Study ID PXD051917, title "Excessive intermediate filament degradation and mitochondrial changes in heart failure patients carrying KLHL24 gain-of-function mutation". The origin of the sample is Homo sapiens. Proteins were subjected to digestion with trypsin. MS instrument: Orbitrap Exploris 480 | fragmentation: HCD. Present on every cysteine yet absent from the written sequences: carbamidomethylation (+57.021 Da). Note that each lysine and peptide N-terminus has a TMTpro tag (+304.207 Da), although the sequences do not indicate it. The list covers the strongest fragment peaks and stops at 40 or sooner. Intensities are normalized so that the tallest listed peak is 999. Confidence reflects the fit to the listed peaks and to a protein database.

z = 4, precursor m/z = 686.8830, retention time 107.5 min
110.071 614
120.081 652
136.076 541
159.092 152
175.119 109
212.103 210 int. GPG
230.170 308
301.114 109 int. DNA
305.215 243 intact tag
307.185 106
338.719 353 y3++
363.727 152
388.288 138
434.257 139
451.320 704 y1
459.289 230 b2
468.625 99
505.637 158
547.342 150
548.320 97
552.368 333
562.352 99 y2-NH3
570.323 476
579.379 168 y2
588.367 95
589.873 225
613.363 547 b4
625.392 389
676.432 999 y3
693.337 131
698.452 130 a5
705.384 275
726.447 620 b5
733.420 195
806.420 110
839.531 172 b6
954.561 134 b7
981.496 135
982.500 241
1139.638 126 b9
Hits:
* PGPGLLDNAIDSGSSAAQLPQK - 0.90
Modified residues: only the fixed ones; Calculated monoisotopic mass: 2743.5002 Da; Mass error: +1.0 ppm; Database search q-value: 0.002; From protein: Syndecan-3 (SDC3, O75056)